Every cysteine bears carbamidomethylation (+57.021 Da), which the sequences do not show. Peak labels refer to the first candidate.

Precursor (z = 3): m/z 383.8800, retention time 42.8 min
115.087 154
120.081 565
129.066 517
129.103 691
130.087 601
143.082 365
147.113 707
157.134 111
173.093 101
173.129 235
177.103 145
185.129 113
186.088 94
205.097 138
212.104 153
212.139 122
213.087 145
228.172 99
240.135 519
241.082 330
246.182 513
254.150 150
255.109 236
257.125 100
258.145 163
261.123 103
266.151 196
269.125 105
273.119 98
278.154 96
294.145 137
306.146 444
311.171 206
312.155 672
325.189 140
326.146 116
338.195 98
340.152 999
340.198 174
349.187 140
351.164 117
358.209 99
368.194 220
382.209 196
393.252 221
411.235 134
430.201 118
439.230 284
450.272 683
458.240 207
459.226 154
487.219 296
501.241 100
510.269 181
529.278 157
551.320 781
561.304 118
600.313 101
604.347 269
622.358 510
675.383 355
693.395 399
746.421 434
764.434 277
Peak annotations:
y1: 147.113
y2: 246.182
y3: 393.252
y4: 450.272
y5: 551.320
y6: 622.358
y7: 693.395
y8: 764.434
b2: 129.066
b3: 186.088
b4: 273.119
y1-H2O: 129.103
y1-NH3: 130.087
y2-H2O: 228.172
y6-H2O: 604.347
y7-H2O: 675.383
y7-H2O(2+): 338.195
y8-H2O: 746.421
b4-H2O: 255.109
b5-H2O: 368.194
b6-H2O: 439.230
b7-H2O: 510.269
int AA-CO: 115.087
int AA: 143.082
int IA-CO: 157.134
int AT: 173.093
int GF-CO: 177.103
int IA: 185.129
int GF: 205.097
int GSI-H2O: 240.135
int GSI: 258.145
int TGF: 306.146
imm(F): 120.081
Suggested sequence: GAGSIAAATGFVK
Reliability: 0.99
Other possibilities: -
Calculated mass: 1148.6190 Da; Precursor mass error: -0.7 ppm; Organism: Homo sapiens; Neutral mass: 1148.618 Da; Order not fixed by the main ion series: G1-A2

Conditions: The sample material stems from Homo sapiens. Fragmentation method: HCD.